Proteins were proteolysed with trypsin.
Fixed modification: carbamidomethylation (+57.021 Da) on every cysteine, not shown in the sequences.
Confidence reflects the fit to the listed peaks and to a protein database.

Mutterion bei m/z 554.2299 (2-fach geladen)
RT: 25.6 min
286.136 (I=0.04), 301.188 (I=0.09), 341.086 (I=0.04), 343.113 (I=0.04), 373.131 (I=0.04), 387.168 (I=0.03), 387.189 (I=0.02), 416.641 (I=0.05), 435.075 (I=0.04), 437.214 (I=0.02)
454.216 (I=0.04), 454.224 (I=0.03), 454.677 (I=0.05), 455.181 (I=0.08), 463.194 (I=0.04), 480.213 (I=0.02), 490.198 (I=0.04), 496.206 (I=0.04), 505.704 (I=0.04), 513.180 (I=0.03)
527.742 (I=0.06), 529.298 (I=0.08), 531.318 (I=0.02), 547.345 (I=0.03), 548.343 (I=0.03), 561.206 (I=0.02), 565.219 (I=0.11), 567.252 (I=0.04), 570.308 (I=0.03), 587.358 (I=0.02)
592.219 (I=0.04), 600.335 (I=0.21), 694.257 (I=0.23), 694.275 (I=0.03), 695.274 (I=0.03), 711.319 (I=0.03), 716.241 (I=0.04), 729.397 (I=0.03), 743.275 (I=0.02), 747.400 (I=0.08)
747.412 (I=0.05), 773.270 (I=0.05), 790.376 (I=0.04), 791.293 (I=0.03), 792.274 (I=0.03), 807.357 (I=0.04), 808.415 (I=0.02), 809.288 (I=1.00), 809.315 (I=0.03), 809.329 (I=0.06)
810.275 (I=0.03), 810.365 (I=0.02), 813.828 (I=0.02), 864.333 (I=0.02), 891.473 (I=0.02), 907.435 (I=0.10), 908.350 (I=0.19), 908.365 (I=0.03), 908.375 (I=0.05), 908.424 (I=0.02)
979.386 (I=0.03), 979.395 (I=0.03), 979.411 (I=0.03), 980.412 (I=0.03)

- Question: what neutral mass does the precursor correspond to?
  From (m/z − 1.00728) × 2 we get 1106.445 Da.

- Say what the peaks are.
  454.68 -> y6++, 490.20 -> y7++, 565.22 -> y3, 694.26 -> y4, 792.27 -> y5-NH3, 809.29 -> y5, 908.35 -> y6, 979.40 -> y7

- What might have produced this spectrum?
  GAAVDEY[Phospho]FR
Assignment confidence: 0.99